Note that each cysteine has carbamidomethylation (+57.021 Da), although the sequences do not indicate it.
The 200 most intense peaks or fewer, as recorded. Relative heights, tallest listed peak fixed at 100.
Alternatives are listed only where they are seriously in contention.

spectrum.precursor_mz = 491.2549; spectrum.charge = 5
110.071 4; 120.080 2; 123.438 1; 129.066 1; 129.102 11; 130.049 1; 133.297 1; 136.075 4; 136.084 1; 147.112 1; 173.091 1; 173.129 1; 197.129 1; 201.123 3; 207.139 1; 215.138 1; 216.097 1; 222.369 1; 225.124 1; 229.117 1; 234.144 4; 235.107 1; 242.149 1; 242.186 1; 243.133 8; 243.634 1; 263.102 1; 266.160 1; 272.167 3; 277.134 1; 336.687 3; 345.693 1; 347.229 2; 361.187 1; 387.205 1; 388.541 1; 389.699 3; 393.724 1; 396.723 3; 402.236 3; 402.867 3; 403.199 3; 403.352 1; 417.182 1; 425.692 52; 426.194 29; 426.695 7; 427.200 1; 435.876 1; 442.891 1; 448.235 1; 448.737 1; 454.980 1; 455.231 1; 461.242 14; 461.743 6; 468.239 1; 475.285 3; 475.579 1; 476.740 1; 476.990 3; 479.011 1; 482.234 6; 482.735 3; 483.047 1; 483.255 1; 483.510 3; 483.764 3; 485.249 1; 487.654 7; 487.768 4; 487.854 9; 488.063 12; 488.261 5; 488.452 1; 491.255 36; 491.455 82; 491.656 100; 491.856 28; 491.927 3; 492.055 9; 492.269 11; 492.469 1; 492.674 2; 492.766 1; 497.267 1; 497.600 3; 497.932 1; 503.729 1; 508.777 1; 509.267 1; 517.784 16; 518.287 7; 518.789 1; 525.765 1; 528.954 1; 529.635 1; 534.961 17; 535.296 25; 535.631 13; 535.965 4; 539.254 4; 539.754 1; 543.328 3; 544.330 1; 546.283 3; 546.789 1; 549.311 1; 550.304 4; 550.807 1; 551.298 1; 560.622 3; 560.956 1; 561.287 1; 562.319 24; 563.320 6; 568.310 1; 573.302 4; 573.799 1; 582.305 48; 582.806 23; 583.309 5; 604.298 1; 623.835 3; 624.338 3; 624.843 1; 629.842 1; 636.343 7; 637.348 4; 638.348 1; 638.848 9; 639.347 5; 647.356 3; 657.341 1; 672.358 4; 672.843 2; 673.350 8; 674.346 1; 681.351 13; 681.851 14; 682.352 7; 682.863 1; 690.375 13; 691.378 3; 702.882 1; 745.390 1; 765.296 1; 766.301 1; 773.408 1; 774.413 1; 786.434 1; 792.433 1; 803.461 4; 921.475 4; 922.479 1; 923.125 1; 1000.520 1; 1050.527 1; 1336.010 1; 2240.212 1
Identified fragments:
549.311: y4
636.343: y5
773.408: y6
387.205: y6^2
1000.520: y8
550.304: y9^2
623.835: y10^2
681.351: y11^2
745.390: y12^2
497.267: y12^3
534.961: y13^3
573.302: y14^3
485.249: b4
243.133: b4^2
425.692: b7^2
482.234: b8^2
546.283: b9^2
402.867: b10^3
560.622: b14^3
672.843: y11-NH3^2
417.182: b7-NH3^2
487.654: precursor-H2O^5
487.854: precursor-NH3^5
491.255: precursor^5
361.187: internal FVN
110.071: immonium H
120.080: immonium F
136.075: immonium Y
243.634: b4^2 M+1
403.199: b10^3 M+1
426.194: b7^2 M+1
426.695: b7^2 M+2
427.200: b7^2 M+3
482.735: b8^2 M+1
491.455: precursor^5 M+1
491.656: precursor^5 M+2
491.856: precursor^5 M+3
535.296: y13^3 M+1
535.631: y13^3 M+2
535.965: y13^3 M+3
546.789: b9^2 M+1
550.807: y9^2 M+1
560.956: b14^3 M+1
561.287: b14^3 M+2
624.338: y10^2 M+1
624.843: y10^2 M+2
637.348: y5 M+1
638.348: y5 M+2
681.851: y11^2 M+1
682.352: y11^2 M+2
774.413: y6 M+1
Peptide candidates:
1. RRGDSYDLKDFVNLHSFQVR: 99%
Calculated monoisotopic mass: 2451.2407 Da
Bond coverage: 11 of 19
Protein's organism: Homo sapiens
Observed mass: 2451.238 Da

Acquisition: Organism of origin: Homo sapiens. The protease used was trypsin. Method used for fragmentation: HCD.